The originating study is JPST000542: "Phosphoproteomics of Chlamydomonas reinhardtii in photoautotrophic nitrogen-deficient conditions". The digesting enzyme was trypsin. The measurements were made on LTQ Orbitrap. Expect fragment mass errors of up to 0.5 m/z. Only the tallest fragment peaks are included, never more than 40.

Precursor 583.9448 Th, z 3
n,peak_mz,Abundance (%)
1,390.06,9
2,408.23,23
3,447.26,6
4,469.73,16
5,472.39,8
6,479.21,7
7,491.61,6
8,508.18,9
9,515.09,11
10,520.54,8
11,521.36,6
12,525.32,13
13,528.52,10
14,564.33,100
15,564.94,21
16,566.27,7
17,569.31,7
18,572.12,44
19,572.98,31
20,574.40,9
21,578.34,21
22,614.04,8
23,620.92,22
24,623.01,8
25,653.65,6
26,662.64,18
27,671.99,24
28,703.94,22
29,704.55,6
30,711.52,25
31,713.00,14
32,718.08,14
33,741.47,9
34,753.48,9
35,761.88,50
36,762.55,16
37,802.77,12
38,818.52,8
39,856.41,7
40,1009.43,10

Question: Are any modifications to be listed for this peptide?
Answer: Yes - phosphorylation on T5.

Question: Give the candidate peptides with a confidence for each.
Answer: GGLTT[Phospho]IDRDYGIFNK
Confidence: 85%
Not ruled out: GGLT[Phospho]TIDRDYGIFNK (prob. 15%)
The peaks do not settle the modification site.

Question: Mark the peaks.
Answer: {"564.33": "y9++", "761.88": "y12++", "711.52": "y11++", "671.99": "b12++", "408.23": "y3+", "620.92": "y10++", "578.34": "y5+", "662.64": "y11-H3PO4++ or b12-H2O++", "713.00": "y12-H3PO4++", "525.32": "b6-H3PO4+", "802.77": "b14++", "1009.43": "b9+", "741.47": "y6+", "753.48": "b14-H3PO4++ or y12-NH3++", "623.01": "b12-H3PO4++", "818.52": "y13++", "856.41": "y7+", "566.27": "b11-H3PO4++"}

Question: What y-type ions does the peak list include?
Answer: y3, y5, y6, y7, y9, y10, y11, y12 and y13.

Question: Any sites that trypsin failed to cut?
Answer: Missed sites: 1, after R8.